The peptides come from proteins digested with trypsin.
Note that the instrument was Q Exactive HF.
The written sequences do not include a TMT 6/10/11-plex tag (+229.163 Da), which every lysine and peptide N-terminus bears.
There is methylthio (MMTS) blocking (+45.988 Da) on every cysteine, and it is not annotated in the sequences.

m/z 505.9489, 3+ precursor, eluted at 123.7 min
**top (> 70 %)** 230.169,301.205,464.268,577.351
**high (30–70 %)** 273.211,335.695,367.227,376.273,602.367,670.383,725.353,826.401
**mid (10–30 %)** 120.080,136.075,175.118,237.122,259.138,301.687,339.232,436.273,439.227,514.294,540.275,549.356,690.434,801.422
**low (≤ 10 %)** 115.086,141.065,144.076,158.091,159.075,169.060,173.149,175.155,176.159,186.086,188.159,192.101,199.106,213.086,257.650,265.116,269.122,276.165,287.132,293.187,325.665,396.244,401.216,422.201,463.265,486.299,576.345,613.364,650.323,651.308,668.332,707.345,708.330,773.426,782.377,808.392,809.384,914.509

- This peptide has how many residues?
  11 residues long.

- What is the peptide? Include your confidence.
  AYIITGQTYTR (confident, 99%)

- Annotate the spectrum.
  b2 = 464.268, b3 = 577.351, b1 = 301.205, whole tag = 230.169, y7 = 826.401, y6 = 725.353, a1 = 273.211, a2 = 436.273, b4 = 690.434, Imm-Y = 136.075, y4 = 540.275, a3 = 549.356, y1 = 175.118, y3 = 439.227, y2-17 = 259.138, TY-28 internal = 237.122, y2 = 276.165, y1-17 = 158.091, y5 = 668.332, GQ internal = 186.086, y7-18 = 808.392, TGQ internal = 287.132, TG internal = 159.075, y5-18^2+ = 325.665, y6-17 = 708.330, TGQ-18 internal = 269.122, y5-17 = 651.308, TY internal = 265.116, y6-18 = 707.345, y3-17 = 422.201, y5-18 = 650.323, TG-18 internal = 141.065
Probable second peptide in the scan: HFVGMLPEK (3+), giving y1 = 376.273, b2 = 514.294, y3 = 602.367, b3 = 613.364, b4 = 670.383, b5 = 801.422, b6 = 914.509